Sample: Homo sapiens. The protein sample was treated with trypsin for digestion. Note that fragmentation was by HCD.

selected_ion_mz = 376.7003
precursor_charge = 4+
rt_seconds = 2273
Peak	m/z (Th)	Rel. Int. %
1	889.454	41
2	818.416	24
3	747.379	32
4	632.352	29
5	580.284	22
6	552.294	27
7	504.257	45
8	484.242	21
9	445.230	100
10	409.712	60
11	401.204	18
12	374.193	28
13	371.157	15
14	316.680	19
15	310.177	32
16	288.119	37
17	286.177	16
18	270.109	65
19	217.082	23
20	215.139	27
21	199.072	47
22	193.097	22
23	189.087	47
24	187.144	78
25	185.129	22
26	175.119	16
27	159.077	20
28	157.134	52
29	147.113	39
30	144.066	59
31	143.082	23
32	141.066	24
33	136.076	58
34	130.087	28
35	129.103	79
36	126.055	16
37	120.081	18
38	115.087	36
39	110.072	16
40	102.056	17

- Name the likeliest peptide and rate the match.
  #1 DTALTIAADKGHYK - 0.99

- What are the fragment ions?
  imm H: 110.072
int AA-CO: 115.087
y1-H2O: 129.103
y1-NH3: 130.087
imm Y: 136.076
int AA: 143.082
y1: 147.113
int AL-CO: 157.134
int AL: 185.129
int LT-CO: 187.144
a2: 189.087
b2-H2O: 199.072
int LT: 215.139
b2: 217.082
b3-H2O: 270.109
int TAL: 286.177
b3: 288.119
y2: 310.177
y5^2+: 316.680
y6^2+: 374.193
b4: 401.204
y7^2+: 409.712
y8^2+: 445.230
b5-H2O: 484.242
y4: 504.257
y10^2+: 552.294
y5: 632.352
y6: 747.379
y7: 818.416
y8: 889.454

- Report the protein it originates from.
  Ankyrin repeat and KH domain-containing protein 1 (ANKHD1, Q8IWZ3), residues 1293 to 1306; the same sequence is also encoded elsewhere (other genes: 1).

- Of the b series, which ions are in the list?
  b2, b3 and b4.